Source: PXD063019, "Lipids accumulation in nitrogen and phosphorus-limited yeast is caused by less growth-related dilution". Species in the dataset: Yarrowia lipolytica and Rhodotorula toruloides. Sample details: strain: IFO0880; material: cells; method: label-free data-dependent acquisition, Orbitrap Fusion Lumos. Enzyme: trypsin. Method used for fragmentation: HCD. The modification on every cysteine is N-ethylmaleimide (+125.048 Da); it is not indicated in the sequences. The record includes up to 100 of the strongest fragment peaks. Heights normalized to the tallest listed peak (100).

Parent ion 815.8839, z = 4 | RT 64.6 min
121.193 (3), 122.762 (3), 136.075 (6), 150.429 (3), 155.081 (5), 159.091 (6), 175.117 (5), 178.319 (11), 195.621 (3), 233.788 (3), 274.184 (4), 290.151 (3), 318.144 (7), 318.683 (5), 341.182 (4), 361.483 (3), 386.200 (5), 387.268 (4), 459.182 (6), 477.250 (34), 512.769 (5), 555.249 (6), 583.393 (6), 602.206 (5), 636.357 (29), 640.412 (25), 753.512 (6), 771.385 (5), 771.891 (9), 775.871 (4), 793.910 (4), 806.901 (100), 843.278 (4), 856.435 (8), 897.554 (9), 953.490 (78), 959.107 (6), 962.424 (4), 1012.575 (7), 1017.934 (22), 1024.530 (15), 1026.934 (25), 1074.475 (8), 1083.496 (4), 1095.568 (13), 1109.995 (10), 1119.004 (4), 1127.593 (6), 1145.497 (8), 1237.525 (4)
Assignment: QSGLWDGASMGRPSYSQDELAAPGYPLGHGR
Confidence: strong
Modified residues: none
Error: -1.2 ppm
Explained intensity: 57%
Backbone bonds with an ion: 9 of 30
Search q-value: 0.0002
Measured neutral mass: 3259.506 Da
Residues the ladder does not order: Q1-L4, W5-D18, G24-Y25, P26-G30
Fragment ions: {"y1": 175.12, "y6": 636.36, "y6(2+)": 318.68, "y8": 856.44, "y9": 953.49, "y9(2+)": 477.25, "y10": 1024.53, "y10(2+)": 512.77, "y11": 1095.57, "y27(3+)": 959.11, "b4": 386.20, "b18(2+)": 962.42, "b19(2+)": 1026.93, "b20(2+)": 1083.50, "b21(2+)": 1119.00, "b5-17": 555.25, "b19-18(2+)": 1017.93, "b20-18(2+)": 1074.48, "b21-18(2+)": 1110.00, "b22-18(2+)": 1145.50, "int(PG)": 155.08, "int(PGY)": 318.14, "imm Y": 136.08, "imm W": 159.09}